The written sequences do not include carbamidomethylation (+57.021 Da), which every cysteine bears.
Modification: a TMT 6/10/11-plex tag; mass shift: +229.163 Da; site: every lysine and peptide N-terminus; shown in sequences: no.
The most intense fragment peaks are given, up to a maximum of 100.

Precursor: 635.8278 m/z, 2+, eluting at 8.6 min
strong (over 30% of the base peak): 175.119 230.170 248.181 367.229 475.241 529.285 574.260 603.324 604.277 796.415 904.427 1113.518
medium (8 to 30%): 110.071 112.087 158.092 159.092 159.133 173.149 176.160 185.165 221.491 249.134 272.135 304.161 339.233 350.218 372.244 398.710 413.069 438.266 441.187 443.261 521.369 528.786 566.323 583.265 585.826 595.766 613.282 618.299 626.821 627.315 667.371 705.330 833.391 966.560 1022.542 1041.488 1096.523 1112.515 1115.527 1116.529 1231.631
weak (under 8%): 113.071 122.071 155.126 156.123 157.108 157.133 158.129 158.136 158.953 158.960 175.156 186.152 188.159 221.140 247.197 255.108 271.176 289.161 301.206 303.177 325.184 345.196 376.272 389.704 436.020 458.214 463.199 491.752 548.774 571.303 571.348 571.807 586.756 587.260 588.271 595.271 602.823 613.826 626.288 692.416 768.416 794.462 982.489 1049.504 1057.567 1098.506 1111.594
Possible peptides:
#1 HAQTEWNR, probability 99%
Modified residues: only the fixed ones
Formula: C52[13C]4H84N17[15N]O16
Share of listed intensity explained: 42%
Bonds covered: 7 of 7
Precursor neutral mass: 1269.641 Da
Stretches of unproven order: none
Annotated peaks: y1 (175.119), y2 (289.161), y3 (475.241), y4 (604.277), y5 (705.330), y6 (833.391), y7 (904.427), b1 (367.229), b2 (438.266), b3 (566.323), b4 (667.371), b5 (796.415), b5++ (398.710), b6 (982.489), b6++ (491.752), b7++ (548.774), y1-H2O (157.108), y1-NH3 (158.092), y2-NH3 (272.135), y3-NH3 (458.214), y4-NH3 (587.260), b4-H2O++ (325.184), b5-H2O++ (389.704), a1 (339.233), a5 (768.416), prec-H2O++ (626.821), prec-NH3++ (627.315), Imm-H (110.071), Imm-R-NH3 (112.087), Imm-W (159.092), whole tag (230.170)

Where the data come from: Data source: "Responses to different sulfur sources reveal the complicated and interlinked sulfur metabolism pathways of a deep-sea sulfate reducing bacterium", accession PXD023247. Species of origin: Oceanidesulfovibrio marinus. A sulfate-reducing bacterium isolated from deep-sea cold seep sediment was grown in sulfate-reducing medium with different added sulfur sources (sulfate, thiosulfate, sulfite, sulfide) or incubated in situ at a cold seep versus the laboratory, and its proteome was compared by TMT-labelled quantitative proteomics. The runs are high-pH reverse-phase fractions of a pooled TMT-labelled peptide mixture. Sample details: run type: fraction series; strain: CS1; material: cells. The proteins were cleaved with trypsin. Instrument used: Q Exactive Plus. Fragmentation used: HCD.